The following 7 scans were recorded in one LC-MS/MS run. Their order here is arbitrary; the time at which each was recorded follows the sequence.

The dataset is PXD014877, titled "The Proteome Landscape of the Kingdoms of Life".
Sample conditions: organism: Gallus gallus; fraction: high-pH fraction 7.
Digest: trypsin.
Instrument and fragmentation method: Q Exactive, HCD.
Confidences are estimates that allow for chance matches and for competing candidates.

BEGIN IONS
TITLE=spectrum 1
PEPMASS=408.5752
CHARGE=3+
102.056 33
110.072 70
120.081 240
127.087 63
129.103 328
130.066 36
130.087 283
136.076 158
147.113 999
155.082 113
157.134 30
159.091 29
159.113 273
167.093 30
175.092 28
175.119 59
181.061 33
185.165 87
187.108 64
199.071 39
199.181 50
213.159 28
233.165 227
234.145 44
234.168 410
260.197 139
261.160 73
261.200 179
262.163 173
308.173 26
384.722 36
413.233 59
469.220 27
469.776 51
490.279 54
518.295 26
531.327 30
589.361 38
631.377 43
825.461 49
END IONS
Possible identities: {"SVVLGHINGTVK": "secure, 99%"}
Fragment annotation: y1 (147.113) | y1-H2O (129.103) | y1-NH3 (130.087) | a2 (159.113) | internal-VL-CO (185.165) | immonium H (110.072) | b2 (187.108) | y8++ (413.233) | y9++ (469.776) | y8 (825.461) | y6 (631.377) | y7++ (384.722) | internal-VL (213.159) | internal-LGH (308.173) | y5 (518.295)
Retention time: 73.6 min

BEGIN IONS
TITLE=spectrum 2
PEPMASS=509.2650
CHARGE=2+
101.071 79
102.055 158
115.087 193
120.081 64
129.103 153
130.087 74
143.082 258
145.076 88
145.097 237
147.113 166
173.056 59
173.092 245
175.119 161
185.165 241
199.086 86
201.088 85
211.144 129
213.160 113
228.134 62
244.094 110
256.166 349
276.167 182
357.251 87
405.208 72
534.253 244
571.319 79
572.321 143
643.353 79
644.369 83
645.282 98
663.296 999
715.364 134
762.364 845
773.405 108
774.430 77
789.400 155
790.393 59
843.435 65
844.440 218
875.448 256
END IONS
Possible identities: {"AALVEEETR": "secure, 99%"}
Fragment annotation: y5 (663.296) | y6 (762.364) | b3 (256.166) | b2 (143.082) | y7 (875.448) | y4 (534.253) | internal-LV-CO (185.165) | a2 (115.087) | y2 (276.167) | y1 (175.119) | immonium E (102.055) | internal-LV (213.160) | y5-H2O (645.282) | y3 (405.208)
Retention time: 46.5 min

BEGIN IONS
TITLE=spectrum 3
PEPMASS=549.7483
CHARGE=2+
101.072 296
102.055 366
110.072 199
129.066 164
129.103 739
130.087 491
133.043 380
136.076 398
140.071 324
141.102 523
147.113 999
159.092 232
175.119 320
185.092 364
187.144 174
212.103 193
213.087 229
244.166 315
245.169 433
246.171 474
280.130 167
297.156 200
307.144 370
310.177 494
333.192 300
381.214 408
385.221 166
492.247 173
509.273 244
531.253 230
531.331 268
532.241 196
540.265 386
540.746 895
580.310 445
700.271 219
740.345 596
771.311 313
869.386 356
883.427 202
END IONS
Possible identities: {"QTEC(cam)AQAYK": "secure, 99%"}
Fragment annotation: y1 (147.113) | p-H2O++ (540.746) | y1-H2O (129.103) | y6 (740.345) | y2 (310.177) | y1-NH3 (130.087) | y5 (580.310) | y3 (381.214) | immonium Y (136.076) | immonium C(cam) (133.043) | immonium E (102.055) | y7 (869.386) | b7-H2O (771.311) | a1 (101.072) | y4 (509.273) | b2-NH3 (213.087) | b6-H2O (700.271) | b2-H2O (212.103) | y4-NH3 (492.247)
Retention time: 24.3 min

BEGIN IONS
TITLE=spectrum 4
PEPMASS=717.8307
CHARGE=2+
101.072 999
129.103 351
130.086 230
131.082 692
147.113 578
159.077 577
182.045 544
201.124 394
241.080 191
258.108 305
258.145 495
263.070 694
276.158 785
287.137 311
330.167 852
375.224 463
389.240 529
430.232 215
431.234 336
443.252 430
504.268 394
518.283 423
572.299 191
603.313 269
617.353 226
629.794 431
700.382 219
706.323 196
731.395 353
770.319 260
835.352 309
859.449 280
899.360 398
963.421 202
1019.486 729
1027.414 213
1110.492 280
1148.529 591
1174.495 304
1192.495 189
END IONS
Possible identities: {"SAQEC(cam)QNLEVEK": "secure, 99%"}
Fragment annotation: immonium Q (101.072) | y2 (276.158) | y8 (1019.486) | a2 (131.082) | y9 (1148.529) | y1 (147.113) | b2 (159.077) | y2-H2O (258.145) | y3 (375.224) | y10-H2O++ (629.794) | y4 (504.268) | y6 (731.395) | y1-H2O (129.103) | b3 (287.137) | internal-QE (258.108) | y7 (859.449) | y1-NH3 (130.086) | y5 (617.353) | y7++ (430.232)
Retention time: 46.9 min

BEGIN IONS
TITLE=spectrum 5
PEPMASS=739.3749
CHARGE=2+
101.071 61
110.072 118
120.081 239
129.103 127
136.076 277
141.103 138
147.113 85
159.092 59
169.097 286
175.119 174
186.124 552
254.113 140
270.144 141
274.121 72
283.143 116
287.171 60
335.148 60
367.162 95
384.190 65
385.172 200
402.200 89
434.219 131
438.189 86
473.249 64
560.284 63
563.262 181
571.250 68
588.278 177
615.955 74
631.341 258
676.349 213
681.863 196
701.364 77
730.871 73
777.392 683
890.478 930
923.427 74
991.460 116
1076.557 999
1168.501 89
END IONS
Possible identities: {"DTK(cam)WLTLEVC(cam)R": "probable, 90%"}
Fragment annotation: y8 (1076.557) | y7 (890.478) | y6 (777.392) | y9++ (631.341) | y5 (676.349) | b3-NH3 (385.172) | y10++ (681.863) | y4 (563.262) | b4 (588.278) | y1 (175.119) | y3 (434.219) | b3 (402.200) | b5 (701.364) | p-NH3++ (730.871) | b4-NH3 (571.250) | b3-H2O (384.190) | internal-TK(cam)W (473.249) | a4 (560.284) | y2 (335.148) | internal-TK(cam) (287.171) | immonium W (159.092)
Retention time: 123.5 min

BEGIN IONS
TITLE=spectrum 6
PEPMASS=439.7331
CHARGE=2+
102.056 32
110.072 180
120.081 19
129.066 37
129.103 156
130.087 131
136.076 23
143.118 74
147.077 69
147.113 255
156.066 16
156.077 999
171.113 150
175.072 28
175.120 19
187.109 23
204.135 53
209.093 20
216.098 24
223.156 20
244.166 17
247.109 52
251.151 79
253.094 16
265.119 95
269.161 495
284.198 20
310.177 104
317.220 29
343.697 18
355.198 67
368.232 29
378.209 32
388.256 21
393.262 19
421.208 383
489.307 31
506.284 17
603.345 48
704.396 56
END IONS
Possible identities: {"SSTNTALGK": "secure, 99%"}
Fragment annotation: y1 (147.113) | y1-H2O (129.103) | y1-NH3 (130.087) | a2 (147.077) | y7 (704.396) | y2 (204.135) | y6 (603.345) | y5 (489.307) | y3 (317.220) | b2 (175.072) | y2-NH3 (187.109) | y4 (388.256) | y7-H2O++ (343.697)
Retention time: 24.2 min

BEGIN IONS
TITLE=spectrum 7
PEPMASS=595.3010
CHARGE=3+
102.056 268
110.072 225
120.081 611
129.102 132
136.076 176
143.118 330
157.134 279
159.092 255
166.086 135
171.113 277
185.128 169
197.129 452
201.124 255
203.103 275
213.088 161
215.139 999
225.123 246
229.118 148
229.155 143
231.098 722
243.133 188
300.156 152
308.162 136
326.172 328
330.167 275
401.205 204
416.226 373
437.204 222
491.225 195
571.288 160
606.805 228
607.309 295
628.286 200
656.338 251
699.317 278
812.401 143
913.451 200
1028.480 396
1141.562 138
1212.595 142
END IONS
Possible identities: {"ELTEVALDTIAHHTSF": "secure, 99%"}
Fragment annotation: a2 (215.139) | internal-TE (231.098) | immonium F (120.081) | y9 (1028.480) | internal-VA-CO (143.118) | b3-H2O (326.172) | y11++ 13C (607.309) | internal-AL-CO (157.134) | y6 (699.317) | internal-VA (171.113) | internal-TE-CO (203.103) | internal-TEV (330.167) | a1 (102.056) | internal-EV-CO (201.124) | y12++ (656.338) | b2-H2O (225.123) | y11++ (606.805) | immonium H (110.072) | internal-TEVA (401.205) | y5 (628.286) | y8 (913.451) | y4 (491.225) | b2 (243.133) | internal-AL (185.128) | internal-TE-H2O (213.088) | y10++ (571.288) | internal-EVA (300.156) | internal-EV (229.118) | y7 (812.401) | y11 (1212.595) | y10 (1141.562) | y1 (166.086)
Retention time: 160.0 min